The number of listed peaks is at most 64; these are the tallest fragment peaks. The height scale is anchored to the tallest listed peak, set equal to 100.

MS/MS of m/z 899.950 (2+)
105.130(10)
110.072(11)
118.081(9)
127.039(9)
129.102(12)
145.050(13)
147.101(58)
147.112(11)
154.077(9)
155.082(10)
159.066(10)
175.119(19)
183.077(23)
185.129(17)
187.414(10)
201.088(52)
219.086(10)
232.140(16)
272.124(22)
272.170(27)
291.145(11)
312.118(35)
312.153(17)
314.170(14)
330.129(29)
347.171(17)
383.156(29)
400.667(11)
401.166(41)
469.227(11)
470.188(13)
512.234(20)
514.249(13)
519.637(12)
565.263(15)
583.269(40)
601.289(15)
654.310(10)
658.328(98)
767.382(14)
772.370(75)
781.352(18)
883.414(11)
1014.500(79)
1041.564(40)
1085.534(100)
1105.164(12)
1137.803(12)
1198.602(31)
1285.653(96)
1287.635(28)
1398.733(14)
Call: EAEALSLALENPSNQGR [confident, 99%]
PTMs: none; Monoisotopic mass: 1797.8857 Da; Source protein: Coiled-coil flagellar protein (MBO2, Q8S4W6); Species: Chlamydomonas reinhardtii; Stretches of unproven order: E1-A2, L9-E10, P12-Q15
Fragment matches:
- 175.119: y_1
- 232.140: y_2
- 658.328: y_6
- 772.370: y_7
- 1014.500: y_9
- 1085.534: y_10
- 1285.653: y_12
- 1398.733: y_13
- 201.088: b_2
- 330.129: b_3
- 401.166: b_4
- 514.249: b_5
- 601.289: b_6
- 183.077: b_2-H2O
- 312.118: b_3-H2O
- 383.156: b_4-H2O
- 583.269: b_6-H2O
- 185.129: int. AL
- 272.124: int. AEA
- 314.170: int. EAL

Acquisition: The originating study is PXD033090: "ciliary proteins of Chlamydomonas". Sample: Chlamydomonas reinhardtii. Experimental condition: strain: 21gr (CC-1690, mt+); genotype: wild type; material: cilia. Peptides were generated by digestion with trypsin. Instrument: Q Exactive HF; fragmentation: HCD.